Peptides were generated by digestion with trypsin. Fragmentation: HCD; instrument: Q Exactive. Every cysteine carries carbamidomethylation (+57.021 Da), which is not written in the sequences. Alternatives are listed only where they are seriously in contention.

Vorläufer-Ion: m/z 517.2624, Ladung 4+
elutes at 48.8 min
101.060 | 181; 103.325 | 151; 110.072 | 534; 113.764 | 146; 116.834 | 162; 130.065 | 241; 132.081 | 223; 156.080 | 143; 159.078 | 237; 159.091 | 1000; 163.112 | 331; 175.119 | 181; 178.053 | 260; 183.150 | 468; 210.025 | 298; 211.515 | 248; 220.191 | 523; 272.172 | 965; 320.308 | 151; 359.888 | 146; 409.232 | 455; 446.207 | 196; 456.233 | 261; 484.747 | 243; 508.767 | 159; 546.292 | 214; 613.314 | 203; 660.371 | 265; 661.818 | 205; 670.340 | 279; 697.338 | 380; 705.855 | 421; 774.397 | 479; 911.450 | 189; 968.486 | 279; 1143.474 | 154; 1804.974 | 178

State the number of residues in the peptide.
Residue count: 19.

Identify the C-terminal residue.
Arginine [R].

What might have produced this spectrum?
WSATPIANGSLGHDIHHPR
Confidence in the match: 0.99

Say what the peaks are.
110.072 -> immonium H, 159.078 -> internal-SA, 159.091 -> immonium W, 175.119 -> y_1, 272.172 -> y_2, 409.232 -> y_3, 446.207 -> b_4, 456.233 -> y_7 2+, 484.747 -> y_8 2+, 546.292 -> y_4, 613.314 -> y_11 2+, 661.818 -> y_12-NH3 2+, 670.340 -> y_12 2+, 697.338 -> y_13-NH3 2+, 705.855 -> y_13 2+, 774.397 -> y_6, 911.450 -> y_7, 968.486 -> y_8

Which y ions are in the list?
y1, y2, y3, y4, y6, y7, y8, y11, y12 and y13.

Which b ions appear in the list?
b4.